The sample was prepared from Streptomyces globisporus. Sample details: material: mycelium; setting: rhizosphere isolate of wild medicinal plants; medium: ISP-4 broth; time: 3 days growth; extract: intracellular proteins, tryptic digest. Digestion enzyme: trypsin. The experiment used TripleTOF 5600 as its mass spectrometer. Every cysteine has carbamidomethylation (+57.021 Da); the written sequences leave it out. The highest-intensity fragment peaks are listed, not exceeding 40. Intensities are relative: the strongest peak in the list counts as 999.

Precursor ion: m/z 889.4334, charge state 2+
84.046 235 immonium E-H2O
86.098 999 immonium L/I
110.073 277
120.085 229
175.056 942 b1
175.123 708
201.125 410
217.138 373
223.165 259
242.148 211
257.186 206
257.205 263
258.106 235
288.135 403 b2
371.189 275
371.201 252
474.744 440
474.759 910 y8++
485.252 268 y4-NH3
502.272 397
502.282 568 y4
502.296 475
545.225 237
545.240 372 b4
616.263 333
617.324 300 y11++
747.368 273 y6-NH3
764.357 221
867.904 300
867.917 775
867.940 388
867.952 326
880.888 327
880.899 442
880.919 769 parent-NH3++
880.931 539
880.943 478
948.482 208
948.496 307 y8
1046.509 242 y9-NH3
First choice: (+43.01)-MLQEAVDALFDNGRR [weak, 40%]